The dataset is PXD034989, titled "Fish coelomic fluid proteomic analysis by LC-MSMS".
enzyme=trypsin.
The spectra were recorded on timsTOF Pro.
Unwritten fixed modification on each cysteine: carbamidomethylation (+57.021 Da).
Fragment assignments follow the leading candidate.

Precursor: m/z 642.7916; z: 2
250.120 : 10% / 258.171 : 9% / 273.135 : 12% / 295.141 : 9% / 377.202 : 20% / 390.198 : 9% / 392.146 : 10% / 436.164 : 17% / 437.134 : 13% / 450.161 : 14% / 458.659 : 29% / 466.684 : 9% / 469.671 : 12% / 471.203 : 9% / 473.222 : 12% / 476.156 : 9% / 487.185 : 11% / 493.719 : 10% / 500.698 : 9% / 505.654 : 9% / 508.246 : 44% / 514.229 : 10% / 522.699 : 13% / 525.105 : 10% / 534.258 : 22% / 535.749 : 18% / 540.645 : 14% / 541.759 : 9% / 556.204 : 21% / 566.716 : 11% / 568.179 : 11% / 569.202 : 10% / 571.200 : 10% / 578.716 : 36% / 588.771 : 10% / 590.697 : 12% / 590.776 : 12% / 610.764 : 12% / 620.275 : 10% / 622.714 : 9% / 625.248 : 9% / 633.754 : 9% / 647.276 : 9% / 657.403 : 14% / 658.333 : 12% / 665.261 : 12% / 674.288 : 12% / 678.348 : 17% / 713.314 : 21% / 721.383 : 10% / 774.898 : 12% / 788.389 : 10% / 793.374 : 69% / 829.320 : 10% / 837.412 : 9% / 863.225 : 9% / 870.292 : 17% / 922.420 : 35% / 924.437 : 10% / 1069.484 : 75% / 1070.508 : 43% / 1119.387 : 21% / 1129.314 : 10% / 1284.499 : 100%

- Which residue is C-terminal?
  Lysine (K).

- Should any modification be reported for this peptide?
  Modifications to report: none.

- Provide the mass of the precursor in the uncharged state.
  1283.569 Da = 2 × (m/z − 1.00728).

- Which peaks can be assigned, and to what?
  - y3+ +TEK, 377.202
- y4+ +M, 508.246
- y6+ +GI, 678.348
- y7+ +D, 793.374
- y8+ +E, 922.420
- y9+ +F, 1069.484
- internal FED, 392.146

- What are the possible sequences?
  SQFEDGIMTEK, 99%

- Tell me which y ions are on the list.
  y3, y4, y6, y7, y8 and y9.